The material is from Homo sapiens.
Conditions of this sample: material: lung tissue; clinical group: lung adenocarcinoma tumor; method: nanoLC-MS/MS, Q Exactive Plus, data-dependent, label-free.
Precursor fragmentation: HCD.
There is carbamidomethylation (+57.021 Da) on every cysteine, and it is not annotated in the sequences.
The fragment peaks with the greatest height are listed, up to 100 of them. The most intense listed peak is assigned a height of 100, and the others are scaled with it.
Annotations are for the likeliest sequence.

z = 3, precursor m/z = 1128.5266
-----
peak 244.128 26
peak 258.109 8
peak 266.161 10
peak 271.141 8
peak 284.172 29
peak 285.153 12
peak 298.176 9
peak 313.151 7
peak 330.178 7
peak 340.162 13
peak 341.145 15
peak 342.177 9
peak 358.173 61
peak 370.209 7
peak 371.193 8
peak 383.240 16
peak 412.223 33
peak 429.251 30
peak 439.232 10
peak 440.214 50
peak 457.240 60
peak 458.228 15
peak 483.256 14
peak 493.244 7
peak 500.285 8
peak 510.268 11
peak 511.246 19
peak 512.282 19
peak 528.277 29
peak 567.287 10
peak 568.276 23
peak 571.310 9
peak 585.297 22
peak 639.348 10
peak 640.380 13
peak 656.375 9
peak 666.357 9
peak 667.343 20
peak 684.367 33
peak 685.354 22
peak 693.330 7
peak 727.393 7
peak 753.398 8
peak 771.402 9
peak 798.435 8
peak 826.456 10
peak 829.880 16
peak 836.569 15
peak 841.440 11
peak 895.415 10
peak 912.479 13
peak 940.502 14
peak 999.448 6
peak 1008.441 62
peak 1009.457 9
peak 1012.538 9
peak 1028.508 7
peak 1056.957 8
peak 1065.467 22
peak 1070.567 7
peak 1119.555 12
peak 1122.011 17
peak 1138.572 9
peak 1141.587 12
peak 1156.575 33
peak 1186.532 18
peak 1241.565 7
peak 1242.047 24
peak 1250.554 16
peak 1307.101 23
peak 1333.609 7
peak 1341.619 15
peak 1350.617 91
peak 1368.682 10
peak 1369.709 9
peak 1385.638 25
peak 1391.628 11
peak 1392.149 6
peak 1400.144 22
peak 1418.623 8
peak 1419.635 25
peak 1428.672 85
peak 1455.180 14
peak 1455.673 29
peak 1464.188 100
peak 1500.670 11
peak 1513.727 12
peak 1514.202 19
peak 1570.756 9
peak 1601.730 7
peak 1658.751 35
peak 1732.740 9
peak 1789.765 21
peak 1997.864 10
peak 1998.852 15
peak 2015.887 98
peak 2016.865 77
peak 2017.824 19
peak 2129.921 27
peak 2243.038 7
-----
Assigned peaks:
244.13 → b3+
258.11 → int(QE)
266.16 → y2-H2O+
271.14 → int(GVN)
284.17 → y2+
330.18 → a4+
340.16 → b4-H2O+
341.15 → b4-NH3+
342.18 → int(NVAG)
358.17 → b4+
370.21 → int(GVNV)
371.19 → int(LQE)
383.24 → y3+
439.23 → b5-H2O+
440.21 → b5-NH3+
457.24 → b5+
458.23 → int(SLQE)
500.29 → a6+
510.27 → b6-H2O+
511.25 → b6-NH3+
512.28 → y4+
528.28 → b6+
567.29 → b7-H2O+
568.28 → b7-NH3+
585.30 → b7+
640.38 → y5+
656.38 → a8+
666.36 → b8-H2O+
667.34 → b8-NH3+
684.37 → b8+
693.33 → y11++
753.40 → b9-H2O+
771.40 → b9+
826.46 → y6+
829.88 → y14++
940.50 → y7+
999.45 → y17-H2O++
1008.44 → y17++
1012.54 → b11+
1056.96 → y18-NH3++
1065.47 → y18++
1122.01 → y19++
1138.57 → y9-H2O+
1141.59 → b12+
1156.58 → y9+
1186.53 → y20++
1241.57 → y21-H2O++
1242.05 → y21-NH3++
1250.55 → y21++
1307.10 → y22++
1341.62 → y23-H2O++
1350.62 → y23++
1385.64 → y11+
1391.63 → y24-NH3++
1400.14 → y24++
1419.64 → y25-H2O++
1428.67 → y25++
1455.18 → y26-H2O++
1455.67 → y26-NH3++
1464.19 → y26++
1500.67 → y12+
1513.73 → y27++
1570.76 → y28++
1601.73 → y13+
1658.75 → y14+
1789.77 → y15+
1997.86 → y17-H2O+
1998.85 → y17-NH3+
2015.89 → y17+
2129.92 → y18+
2243.04 → y19+
Peptide call: SGVNVAGVSLQELNPEMGTDNDSENWKEVHK
Conf.: 0.99
Modified residues: none
Theoretical neutral mass: 3382.5736 Da
Explained intensity: 79%
Cleavages seen: 24 of 30
Species: Homo sapiens
Neutral mass: 3382.558 Da